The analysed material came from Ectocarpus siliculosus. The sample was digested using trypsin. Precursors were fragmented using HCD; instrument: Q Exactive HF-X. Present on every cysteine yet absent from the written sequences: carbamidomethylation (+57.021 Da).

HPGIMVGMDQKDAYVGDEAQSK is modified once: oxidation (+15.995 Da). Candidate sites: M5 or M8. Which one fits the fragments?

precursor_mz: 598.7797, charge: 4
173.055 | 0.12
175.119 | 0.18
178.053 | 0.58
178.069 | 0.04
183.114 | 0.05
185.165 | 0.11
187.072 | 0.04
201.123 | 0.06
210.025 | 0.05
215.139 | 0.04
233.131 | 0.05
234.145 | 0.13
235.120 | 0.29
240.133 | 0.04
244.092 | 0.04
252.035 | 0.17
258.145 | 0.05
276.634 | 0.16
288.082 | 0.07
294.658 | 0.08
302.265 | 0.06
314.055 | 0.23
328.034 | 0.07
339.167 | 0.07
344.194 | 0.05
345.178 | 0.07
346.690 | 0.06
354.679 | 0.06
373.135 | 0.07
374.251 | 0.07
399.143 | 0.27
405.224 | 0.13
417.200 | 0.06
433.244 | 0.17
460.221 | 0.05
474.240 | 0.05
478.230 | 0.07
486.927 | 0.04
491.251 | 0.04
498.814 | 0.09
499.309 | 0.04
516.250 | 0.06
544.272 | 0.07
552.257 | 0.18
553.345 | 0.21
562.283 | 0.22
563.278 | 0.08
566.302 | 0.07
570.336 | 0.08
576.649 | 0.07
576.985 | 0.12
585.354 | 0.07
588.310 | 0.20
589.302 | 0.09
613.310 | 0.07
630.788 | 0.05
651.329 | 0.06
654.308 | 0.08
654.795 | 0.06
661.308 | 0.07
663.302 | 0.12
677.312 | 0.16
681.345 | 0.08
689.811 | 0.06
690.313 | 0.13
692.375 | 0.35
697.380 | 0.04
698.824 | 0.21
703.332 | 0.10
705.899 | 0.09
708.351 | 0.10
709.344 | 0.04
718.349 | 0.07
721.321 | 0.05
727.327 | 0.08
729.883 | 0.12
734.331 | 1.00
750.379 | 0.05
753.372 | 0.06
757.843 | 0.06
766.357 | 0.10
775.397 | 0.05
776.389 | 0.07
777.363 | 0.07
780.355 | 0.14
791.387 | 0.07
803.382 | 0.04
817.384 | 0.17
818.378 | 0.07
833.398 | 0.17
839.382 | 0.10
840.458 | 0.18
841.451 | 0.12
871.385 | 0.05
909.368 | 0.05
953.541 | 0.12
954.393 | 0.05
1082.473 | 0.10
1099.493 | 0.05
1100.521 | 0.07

The residue carrying it is M5: HPGIM[Oxidation]VGMDQKDAYVGDEAQSK. When tested against b5^2 at 276.634, b5 at 552.257 and b7 at 708.351, the placement at M5 holds and the placement at M8 does not.

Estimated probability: 99%
Matched peaks:
234.145: y2
235.120: b2
276.634: b5^2
344.194: y3-H2O
345.178: y3-NH3
354.679: b7^2
373.135: int. GDEA
405.224: b4
417.200: y8^2
433.244: y4
478.230: int. KDAY
544.272: y5-H2O
552.257: b5
562.283: y5
651.329: b6
654.308: b12-H2O^2
654.795: b12-NH3^2
663.302: b12^2
677.312: y6
689.811: b13-H2O^2
690.313: b13-NH3^2
698.824: b13^2
708.351: b7
734.331: y7
775.397: b8-CH4SO
777.363: y14^2
780.355: b14^2
833.398: y8
839.382: b8
871.385: y16^2
1082.473: b10